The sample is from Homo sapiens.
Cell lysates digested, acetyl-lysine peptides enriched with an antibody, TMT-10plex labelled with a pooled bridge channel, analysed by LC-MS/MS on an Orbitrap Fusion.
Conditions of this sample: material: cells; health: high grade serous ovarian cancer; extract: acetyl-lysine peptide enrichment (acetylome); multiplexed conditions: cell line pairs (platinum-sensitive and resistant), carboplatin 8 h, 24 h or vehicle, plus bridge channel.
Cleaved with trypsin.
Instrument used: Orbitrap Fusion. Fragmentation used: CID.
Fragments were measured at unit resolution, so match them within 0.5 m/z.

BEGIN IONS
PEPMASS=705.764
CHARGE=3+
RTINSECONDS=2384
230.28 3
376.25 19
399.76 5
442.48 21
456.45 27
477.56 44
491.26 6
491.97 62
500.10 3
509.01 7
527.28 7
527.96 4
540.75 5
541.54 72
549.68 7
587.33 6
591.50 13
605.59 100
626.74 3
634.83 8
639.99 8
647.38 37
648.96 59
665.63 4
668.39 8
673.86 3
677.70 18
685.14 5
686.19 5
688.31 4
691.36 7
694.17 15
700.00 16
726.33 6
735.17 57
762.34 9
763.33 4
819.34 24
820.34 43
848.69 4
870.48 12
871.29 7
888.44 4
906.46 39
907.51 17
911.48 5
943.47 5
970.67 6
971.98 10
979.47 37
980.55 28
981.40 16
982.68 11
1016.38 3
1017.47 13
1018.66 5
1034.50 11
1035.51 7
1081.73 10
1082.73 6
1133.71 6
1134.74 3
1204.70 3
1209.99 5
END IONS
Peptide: [TMT6plex]-K[TMT6plex]GPGLAVQSGDK[Acetyl]TK[TMT6plex]
P(correct): 0.99
PTMs: a TMT 6/10/11-plex tag on the N-terminus, a TMT 6/10/11-plex tag on K1, acetylation on K12 and a TMT 6/10/11-plex tag on K14
Protein match: RNA-binding protein 14 (RBM14, Q96PK6)
Location: 153-166
Interpreted peaks: 605.59 -> b8++, 541.54 -> b7++, 491.97 -> b6++, 648.96 -> b9++, 735.17 -> b11++, 820.34 -> b12++, 906.46 -> y6+, 647.38 -> y3+, 456.45 -> b5++, 819.34 -> y5+, 376.25 -> y1+, 677.70 -> b10++, 907.51 -> y6+ isotope, 700.00 -> p-H2O+++, 1017.47 -> y7-NH3+, 870.48 -> b13++, 1034.50 -> y7+, 982.68 -> b6+, 1081.73 -> b7+, 762.34 -> y4+, 668.39 -> b10-H2O++, 1035.51 -> y7+ isotope, 1082.73 -> b7+ isotope, 587.33 -> b1+, 1133.71 -> y8+, 399.76 -> b4++, 1018.66 -> y7-NH3+ isotope, 911.48 -> b5+, 763.33 -> y4+ isotope, 888.44 -> y6-H2O+, 1204.70 -> y9+, 1134.74 -> y8+ isotope